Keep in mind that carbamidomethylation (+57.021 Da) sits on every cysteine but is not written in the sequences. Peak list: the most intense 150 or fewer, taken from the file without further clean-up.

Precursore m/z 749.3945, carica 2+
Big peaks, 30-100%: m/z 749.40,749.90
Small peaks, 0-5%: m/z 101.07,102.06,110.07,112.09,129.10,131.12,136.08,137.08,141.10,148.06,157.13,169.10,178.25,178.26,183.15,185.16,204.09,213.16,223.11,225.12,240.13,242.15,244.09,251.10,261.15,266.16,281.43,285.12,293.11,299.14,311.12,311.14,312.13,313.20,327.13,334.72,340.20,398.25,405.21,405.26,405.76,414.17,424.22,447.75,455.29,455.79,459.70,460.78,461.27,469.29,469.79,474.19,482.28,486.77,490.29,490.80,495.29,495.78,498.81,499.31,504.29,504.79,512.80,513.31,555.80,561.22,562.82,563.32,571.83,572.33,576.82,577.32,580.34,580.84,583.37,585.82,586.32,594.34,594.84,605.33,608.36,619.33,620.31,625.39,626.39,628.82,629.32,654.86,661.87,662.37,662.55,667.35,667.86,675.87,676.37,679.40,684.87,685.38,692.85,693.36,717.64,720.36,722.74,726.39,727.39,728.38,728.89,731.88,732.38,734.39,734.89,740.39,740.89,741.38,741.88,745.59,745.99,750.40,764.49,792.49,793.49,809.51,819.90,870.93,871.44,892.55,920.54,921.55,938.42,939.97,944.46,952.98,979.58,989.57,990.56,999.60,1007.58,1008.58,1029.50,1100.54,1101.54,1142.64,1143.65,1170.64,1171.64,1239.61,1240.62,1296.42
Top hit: LQRARALQSYYE (99%)
Calculated monoisotopic mass: 1496.7736 Da
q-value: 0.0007
Labelled peaks:
101.07: imm(Q)
102.06: imm(E)
112.09: imm(R-NH3)
136.08: imm(Y)
137.08: imm(Y) 13C
148.06: y1
223.11: internal SY-CO
225.12: b2-NH3
242.15: b2
251.10: internal SY
293.11: y2-H2O
299.14: internal YY-CO
311.12: y2
312.13: y2 13C
327.13: internal YY
340.20: b6-NH3++
398.25: b3
405.26: b7++
405.76: b7++ 13C
414.17: internal SYY
460.78: b8-NH3++
461.27: b8-NH3++ 13C
469.29: b4
474.19: y3
504.29: b9-NH3++
504.79: b9-NH3++ 13C
512.80: b9++
513.31: b9++ 13C
561.22: y4
585.82: b10-NH3++
586.32: b10-NH3++ 13C
594.34: b10++
594.84: b10++ 13C
608.36: b5-NH3
620.31: y10-NH3++
625.39: b5
626.39: b5 13C
628.82: y10++
629.32: y10++ 13C
667.35: b11-NH3++
675.87: b11++
676.37: b11++ 13C
679.40: b6-NH3
692.85: y11++
693.36: y11++ 13C
740.39: parent-H2O++
740.89: parent-NH3++
749.40: parent++
749.90: parent++ 13C
750.40: parent++ 13C2
792.49: b7-NH3
793.49: b7-NH3 13C
809.51: b7
920.54: b8-NH3
921.55: b8-NH3 13C
1007.58: b9-NH3
1008.58: b9-NH3 13C
1029.50: y8
1100.54: y9
1101.54: y9 13C
1170.64: b10-NH3
1171.64: b10-NH3 13C
1239.61: y10-NH3
1240.62: y10-NH3 13C

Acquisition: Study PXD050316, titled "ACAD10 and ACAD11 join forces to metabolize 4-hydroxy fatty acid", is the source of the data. Sample origin: Homo sapiens. Recorded for this sample: material: cell lysate affinity pull-down; extract: anti-HA pull-down. Enzymatic digestion was performed using Glu-C. Fragmentation was carried out by HCD, with Orbitrap Fusion Lumos as the instrument.